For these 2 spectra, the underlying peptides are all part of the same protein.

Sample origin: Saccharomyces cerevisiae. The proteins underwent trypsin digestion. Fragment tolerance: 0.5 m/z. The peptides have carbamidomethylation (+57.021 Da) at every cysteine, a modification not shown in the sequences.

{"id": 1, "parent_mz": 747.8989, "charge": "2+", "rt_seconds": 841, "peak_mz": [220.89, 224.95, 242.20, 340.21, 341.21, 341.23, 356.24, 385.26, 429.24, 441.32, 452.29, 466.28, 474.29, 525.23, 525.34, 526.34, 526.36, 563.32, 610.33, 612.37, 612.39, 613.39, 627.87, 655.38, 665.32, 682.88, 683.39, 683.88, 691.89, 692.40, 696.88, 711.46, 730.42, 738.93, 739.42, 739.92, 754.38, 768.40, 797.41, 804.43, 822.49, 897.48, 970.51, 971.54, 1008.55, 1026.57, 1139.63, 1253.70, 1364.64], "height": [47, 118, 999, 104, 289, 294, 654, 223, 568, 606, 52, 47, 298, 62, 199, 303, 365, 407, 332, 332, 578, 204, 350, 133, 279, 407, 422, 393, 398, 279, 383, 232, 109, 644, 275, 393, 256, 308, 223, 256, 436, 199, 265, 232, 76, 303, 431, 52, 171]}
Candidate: IQNLGEEVSAIGHK
Confidence: very high
Interpreted peaks:
242.20,b2
356.24,b3
738.93,precursor-H2O++
441.32,a4
612.39,y6
1139.63,y11
526.36,b5
1026.57,y10
341.23,y3
970.51,b9
711.46,y7
613.39,y6 iso1
525.34,y5
1364.64,y13-NH3
655.38,b6
1008.55,y10-H2O
452.29,b4-NH3
1253.70,y12

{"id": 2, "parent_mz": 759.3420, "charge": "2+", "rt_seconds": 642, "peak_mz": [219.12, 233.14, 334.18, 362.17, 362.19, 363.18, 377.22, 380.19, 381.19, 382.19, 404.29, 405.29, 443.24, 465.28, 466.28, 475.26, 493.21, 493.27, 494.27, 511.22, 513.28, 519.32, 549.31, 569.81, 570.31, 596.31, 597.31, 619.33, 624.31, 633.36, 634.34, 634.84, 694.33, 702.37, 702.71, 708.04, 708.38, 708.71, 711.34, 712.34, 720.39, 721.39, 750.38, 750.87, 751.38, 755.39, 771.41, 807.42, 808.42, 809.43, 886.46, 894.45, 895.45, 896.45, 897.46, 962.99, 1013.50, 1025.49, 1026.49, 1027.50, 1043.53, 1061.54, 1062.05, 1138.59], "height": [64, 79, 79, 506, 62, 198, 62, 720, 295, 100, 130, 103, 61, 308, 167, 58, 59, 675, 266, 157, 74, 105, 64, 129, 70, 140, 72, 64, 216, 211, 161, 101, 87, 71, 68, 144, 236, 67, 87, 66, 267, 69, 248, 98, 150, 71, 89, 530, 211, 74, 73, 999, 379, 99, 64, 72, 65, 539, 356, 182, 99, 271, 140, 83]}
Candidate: YSEIMSSSNDGTVK
Confidence: very high
Interpreted peaks:
894.45,y9
380.19,b3
493.27,b4
1025.49,y10
807.42,y8
362.17,b3-H2O
895.45,y9 iso1
1026.49,y10 iso1
465.28,a4
720.39,y7
494.27,b4 iso1
750.38,precursor-H2O++
624.31,b5
808.42,y8 iso1
633.36,y6
596.31,a5
404.29,y4
569.81,y11++
519.32,y5
694.33,b6-NH3
711.34,b6
1138.59,y11
233.14,b2-H2O
513.28,y10++
702.37,y7-H2O
721.39,y7 iso1
475.26,b4-H2O

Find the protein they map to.
Maintenance of telomere capping protein 5 (MTC5, Q03897).

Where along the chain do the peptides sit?
YSEIMSSSNDGTVK (214-227), IQNLGEEVSAIGHK (427-440).

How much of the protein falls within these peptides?
28 of 1148 residues; coverage 2%.